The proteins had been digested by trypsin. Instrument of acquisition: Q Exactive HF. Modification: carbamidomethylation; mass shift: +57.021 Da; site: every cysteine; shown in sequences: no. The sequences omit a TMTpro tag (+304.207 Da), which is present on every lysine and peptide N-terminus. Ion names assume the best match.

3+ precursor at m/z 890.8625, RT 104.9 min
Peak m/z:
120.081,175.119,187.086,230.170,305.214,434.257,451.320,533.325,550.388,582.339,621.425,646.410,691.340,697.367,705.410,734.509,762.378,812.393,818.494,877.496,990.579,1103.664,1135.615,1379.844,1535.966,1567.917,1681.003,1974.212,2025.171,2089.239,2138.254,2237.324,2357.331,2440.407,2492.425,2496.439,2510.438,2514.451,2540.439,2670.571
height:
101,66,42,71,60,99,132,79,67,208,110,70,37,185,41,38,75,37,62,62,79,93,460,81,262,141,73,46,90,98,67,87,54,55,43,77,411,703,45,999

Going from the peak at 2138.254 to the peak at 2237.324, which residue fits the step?
Measured gap 99.070 versus residue mass 99.068: a match to valine (V).

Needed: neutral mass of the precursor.
2669.566 Da [(m/z − 1.00728) × 3].

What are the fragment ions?
175.119 y1 +R, 582.339 y4 +FLF, 697.367 y5 +D, 812.393 y6 +D, 1135.615 y9 +PLL, 1567.917 y10 +K, 1681.003 y11 +I, 2025.171 y15, 2138.254 y16 +L, 2237.324 y17 +V, 434.257 b1 +E, 533.325 b2 +V, 646.410 b3 +L, 877.496 b6 +GSS, 990.579 b7 +L, 1103.664 b8 +I, 1535.966 b9 +K, 1974.212 b13, 2089.239 b14 +D, 2670.571 p, 120.081 imm. F, 305.214 cleaved tag

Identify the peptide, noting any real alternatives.
EVLGSSLIKPLLDDFLFR (99%)

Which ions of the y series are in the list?
y1, y4, y5, y6, y9, y10, y11, y15, y16 and y17.